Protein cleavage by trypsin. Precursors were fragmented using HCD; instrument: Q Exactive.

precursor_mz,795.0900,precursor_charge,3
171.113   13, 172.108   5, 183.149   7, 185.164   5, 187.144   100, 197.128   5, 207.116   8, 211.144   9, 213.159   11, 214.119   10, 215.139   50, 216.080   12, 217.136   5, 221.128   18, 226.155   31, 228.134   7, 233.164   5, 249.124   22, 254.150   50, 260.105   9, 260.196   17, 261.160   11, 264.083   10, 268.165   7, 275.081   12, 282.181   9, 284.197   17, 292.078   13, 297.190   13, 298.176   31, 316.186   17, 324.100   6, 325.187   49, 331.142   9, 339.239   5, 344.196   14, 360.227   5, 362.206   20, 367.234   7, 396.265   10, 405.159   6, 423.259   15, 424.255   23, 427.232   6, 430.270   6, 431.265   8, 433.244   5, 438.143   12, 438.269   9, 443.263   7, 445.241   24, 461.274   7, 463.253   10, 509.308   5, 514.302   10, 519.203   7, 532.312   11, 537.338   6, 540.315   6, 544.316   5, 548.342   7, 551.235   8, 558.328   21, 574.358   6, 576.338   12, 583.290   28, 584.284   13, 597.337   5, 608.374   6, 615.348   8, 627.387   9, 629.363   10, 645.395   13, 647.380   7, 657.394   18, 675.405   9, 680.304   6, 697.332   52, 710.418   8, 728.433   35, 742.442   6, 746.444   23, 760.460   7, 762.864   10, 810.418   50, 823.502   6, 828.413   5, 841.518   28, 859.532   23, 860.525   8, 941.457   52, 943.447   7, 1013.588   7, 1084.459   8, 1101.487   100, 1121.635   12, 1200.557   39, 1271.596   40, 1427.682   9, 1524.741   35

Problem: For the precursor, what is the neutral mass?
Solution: The expression (m/z − 1.00728) × 3 evaluates to 2382.248 Da.

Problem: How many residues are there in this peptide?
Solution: Residue count: 21.

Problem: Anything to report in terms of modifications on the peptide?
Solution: Reportable modification: yes; carbamidomethylation on C14 and carbamidomethylation on C18.

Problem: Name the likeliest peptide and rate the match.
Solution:
* TLTFLVALPGVAVC(cam)MLNC(cam)YLK, probability 0.99

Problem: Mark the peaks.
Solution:
y8 1101.49
a2 187.14
y7 941.46
y5 697.33
y6 810.42
b2 215.14
PGV internal 254.15
PGVA internal 325.19
y10 1271.60
y9 1200.56
b7-H2O 728.43
y13 1524.74
b3-H2O 298.18
b8-H2O 841.52
y4 583.29
b4-H2O 445.24
PGVAV internal 424.26
b7 746.44
b8 859.53
TF internal 249.12
b5-H2O 558.33
LTF internal 362.21
b6-H2O 657.39
TF-CO internal 221.13
b3 316.19
y2 260.20
LVA internal 284.20
y3 423.26
LTF-H2O internal 344.20
VA internal 171.11
C(cam)M internal 292.08
PGVAVC(cam) internal 584.28
b5 576.34
NC(cam)Y internal 438.14
NC(cam) internal 275.08
LV internal 213.16
FL internal 261.16
C(cam)M-CO internal 264.08
b4 463.25
y13^2+ 762.86
b6 675.41
LP internal 211.14
VC(cam) internal 260.11
AVC(cam) internal 331.14
y12 1427.68
ALP internal 282.18
y8-NH3 1084.46
FLVA internal 431.27
TFLV internal 461.27
LPGV internal 367.23
LN internal 228.13
LPG internal 268.17
C(cam)MLN internal 519.20
a5 548.34
LP-CO internal 183.15
y5-NH3 680.30
C(cam)ML internal 405.16
C(cam)Y internal 324.10
FLV internal 360.23
FL-CO internal 233.16
b2-H2O 197.13
LV-CO internal 185.16